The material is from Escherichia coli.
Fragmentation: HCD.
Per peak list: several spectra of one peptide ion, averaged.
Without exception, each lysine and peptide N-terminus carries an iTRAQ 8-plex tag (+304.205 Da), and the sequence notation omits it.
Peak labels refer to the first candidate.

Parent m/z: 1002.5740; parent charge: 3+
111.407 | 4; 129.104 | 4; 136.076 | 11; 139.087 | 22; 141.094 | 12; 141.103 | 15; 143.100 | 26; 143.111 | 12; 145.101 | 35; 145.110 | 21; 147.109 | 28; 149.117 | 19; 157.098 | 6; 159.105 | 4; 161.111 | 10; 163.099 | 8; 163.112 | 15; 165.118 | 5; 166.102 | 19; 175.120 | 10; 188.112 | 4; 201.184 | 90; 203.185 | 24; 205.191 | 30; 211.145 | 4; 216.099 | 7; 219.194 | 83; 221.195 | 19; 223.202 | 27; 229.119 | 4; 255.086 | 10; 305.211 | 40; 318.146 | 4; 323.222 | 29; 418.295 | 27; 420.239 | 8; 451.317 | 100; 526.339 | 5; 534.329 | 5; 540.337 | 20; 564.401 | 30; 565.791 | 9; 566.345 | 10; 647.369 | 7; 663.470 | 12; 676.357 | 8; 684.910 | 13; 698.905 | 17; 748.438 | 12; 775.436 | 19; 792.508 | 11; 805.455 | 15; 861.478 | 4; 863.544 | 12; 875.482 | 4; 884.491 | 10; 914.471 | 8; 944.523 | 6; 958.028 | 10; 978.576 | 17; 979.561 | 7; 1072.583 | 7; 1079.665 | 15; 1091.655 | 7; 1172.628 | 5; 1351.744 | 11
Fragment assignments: imm(Y) = 136.076, tag ion = 305.211, internal-PGY = 318.146, b1 = 418.295, y1 = 451.317, b4++ = 540.337, y2 = 564.401, b3 = 647.369, y3 = 663.470, b7++ = 698.905, b8++ = 748.438, y4 = 792.508, b9++ = 805.455, y5 = 863.544, b11-H2O++ = 875.482, b11++ = 884.491, b12++ = 958.028, y6 = 978.576, b4 = 1079.665, y7 = 1091.655
Best match: LDNKPGYVNTGFIDAEVLK, probability 99%
Elemental formula: C116[13C]21H221N32[15N]3O39 | Monoisotopic mass: 3004.7002 Da | Matched intensity: 34% | Bond coverage: 14 of 18 | Source protein: Protein UshA (ushA, P07024) | Taxon: Escherichia coli | Residues whose order the peaks leave open: D2-N3, P5-Y7, T10-G11